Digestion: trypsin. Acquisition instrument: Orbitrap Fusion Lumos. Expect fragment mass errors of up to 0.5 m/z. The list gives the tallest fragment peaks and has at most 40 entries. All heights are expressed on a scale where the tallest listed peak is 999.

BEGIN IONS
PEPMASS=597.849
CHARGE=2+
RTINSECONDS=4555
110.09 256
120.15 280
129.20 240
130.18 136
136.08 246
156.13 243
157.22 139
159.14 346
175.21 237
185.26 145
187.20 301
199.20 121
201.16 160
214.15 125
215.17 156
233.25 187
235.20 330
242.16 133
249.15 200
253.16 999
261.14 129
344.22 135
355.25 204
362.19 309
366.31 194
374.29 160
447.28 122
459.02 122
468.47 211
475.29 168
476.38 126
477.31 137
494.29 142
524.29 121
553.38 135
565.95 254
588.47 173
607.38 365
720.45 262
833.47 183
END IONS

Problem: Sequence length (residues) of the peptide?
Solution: Peptide length = 10 residues.

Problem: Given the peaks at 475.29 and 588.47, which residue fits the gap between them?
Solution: The two peaks differ by 113.18; this matches leucine or isoleucine (L/I), residue mass 113.08.

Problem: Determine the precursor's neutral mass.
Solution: Result 1193.683 Da; calc: (m/z − 1.00728) × 2.

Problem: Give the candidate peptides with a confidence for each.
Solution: LTM(ox)LLLQLPH 99%

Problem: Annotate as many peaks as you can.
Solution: 110.09 (imm H), 156.13 (y1), 187.20 (a2), 215.17 (b2), 235.20 (y2-H2O), 253.16 (y2), 344.22 (b3-H2O), 362.19 (b3), 366.31 (y3), 447.28 (a4), 475.29 (b4), 477.31 (y4-NH3), 494.29 (y4), 588.47 (b5), 607.38 (y5), 720.45 (y6), 833.47 (y7)

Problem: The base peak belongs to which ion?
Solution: m/z 253.16: y2, the last 2 residues (PH), charge 1+.